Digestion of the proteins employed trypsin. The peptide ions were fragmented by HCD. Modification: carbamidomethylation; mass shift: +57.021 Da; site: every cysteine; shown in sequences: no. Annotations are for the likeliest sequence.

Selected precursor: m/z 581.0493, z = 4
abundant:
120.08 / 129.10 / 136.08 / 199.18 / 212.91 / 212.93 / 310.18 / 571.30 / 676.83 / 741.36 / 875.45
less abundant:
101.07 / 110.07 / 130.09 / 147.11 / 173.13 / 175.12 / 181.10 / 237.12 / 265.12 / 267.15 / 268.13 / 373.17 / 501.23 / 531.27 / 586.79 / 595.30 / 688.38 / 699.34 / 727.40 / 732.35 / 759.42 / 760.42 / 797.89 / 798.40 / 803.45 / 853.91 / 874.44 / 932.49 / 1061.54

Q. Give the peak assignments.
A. y1-H2O at 129.10; imm(Y) at 136.08; y10²⁺ at 676.83; a2 at 199.18; y11²⁺ at 741.36; y2 at 310.18; b6 at 727.40; y8 at 1061.54; y1 at 147.11; y9-NH3²⁺ at 586.79; y12²⁺ isotope at 798.40; int KEDQ at 501.23; y9²⁺ at 595.30; y8²⁺ at 531.27; y11-H2O²⁺ at 732.35; y12²⁺ at 797.89; y7 at 932.49; y6 at 803.45; imm(H) at 110.07; imm(Q) at 101.07; int KED at 373.17; y1-NH3 at 130.09

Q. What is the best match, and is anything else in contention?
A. LIKEDQLEYQEELRSHYK (confident, 99%)

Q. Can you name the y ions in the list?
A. y1, y2, y6, y7, y8, y9, y10, y11 and y12.